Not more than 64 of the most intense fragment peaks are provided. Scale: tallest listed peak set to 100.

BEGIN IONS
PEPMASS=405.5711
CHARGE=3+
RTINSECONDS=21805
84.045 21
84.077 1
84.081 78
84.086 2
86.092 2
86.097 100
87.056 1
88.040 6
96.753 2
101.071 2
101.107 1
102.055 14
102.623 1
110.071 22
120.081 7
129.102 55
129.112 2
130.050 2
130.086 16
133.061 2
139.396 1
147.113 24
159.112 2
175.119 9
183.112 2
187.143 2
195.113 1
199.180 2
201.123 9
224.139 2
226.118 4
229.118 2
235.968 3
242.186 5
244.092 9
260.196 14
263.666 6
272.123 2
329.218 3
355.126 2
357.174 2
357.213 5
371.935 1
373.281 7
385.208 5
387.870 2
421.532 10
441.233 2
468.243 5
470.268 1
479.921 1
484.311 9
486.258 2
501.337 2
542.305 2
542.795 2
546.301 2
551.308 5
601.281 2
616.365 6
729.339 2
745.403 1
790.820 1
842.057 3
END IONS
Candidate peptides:
* IKDLEDQLLK, secure
PTMs: none
Theoretical neutral mass: 1213.6918 Da
Error: -0.3 ppm
Explained intensity: 74%
Bond coverage: 9 of 9
Residues whose order the peaks leave open: none
Annotation: 84.05 (imm(E-H2O)), 84.08 (imm(K-NH3)), 86.10 (imm(L/I)), 88.04 (imm(D)), 101.07 (imm(Q)), 101.11 (imm(K)), 102.06 (imm(E)), 129.10 (y1-H2O), 130.09 (y1-NH3), 147.11 (y1), 187.14 (y3++), 242.19 (b2), 260.20 (y2), 329.22 (a3), 357.17 (int DQL), 357.21 (b3), 373.28 (y3), 484.31 (y4-NH3), 486.26 (int KDLE), 501.34 (y4), 542.31 (y9-H2O++), 542.80 (y9-NH3++), 551.31 (y9++), 616.37 (y5), 745.40 (y6)

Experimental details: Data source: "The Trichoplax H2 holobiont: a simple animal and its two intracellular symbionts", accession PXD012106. Species of origin: Trichoplax sp. H2. Conditions of this sample: material: whole animals. The digest was prepared with trypsin. Instrument: Q Exactive, HCD.